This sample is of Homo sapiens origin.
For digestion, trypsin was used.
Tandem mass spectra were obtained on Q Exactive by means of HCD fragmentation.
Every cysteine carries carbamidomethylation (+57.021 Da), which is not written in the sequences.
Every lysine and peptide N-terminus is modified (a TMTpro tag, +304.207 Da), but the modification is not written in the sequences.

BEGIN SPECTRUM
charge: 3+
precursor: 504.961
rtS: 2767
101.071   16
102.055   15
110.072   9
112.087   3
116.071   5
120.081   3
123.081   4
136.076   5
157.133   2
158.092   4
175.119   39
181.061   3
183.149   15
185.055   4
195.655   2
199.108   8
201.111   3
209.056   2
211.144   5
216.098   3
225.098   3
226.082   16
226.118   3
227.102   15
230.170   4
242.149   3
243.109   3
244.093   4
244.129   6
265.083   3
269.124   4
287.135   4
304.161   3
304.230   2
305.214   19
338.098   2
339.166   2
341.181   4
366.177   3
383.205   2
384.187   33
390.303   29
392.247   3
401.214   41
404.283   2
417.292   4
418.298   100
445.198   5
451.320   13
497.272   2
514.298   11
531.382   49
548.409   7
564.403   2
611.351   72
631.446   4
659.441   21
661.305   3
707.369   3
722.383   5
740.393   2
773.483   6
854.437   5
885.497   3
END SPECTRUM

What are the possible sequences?
* ILQNEPLPER - secure, 99%

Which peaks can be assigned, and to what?
Q immonium at 101.07, E immonium at 102.06, R-NH3 immonium at 112.09, y1-NH3+ at 158.09, y1+ at 175.12, int. PL-CO at 183.15, int. EP-CO at 199.11, y3++ at 201.11, int. PL at 211.14, int. NE-CO at 216.10, int. NE-H2O at 226.08, int. EP at 227.10, int. LQ at 242.15, int. QN at 243.11, int. NE at 244.09, y2-NH3+ at 287.14, y2+ at 304.16, cleaved tag at 305.21, y3-H2O+ at 383.21, y3-NH3+ at 384.19, a1+ at 390.30, y3+ at 401.21, b1+ at 418.30, y4-NH3+ at 497.27, y4+ at 514.30, b2+ at 531.38, y5+ at 611.35, a3+ at 631.45, b3+ at 659.44, y6-H2O+ at 722.38, y6+ at 740.39, b4+ at 773.48, y7+ at 854.44, b5-NH3+ at 885.50

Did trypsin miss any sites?
No missed sites.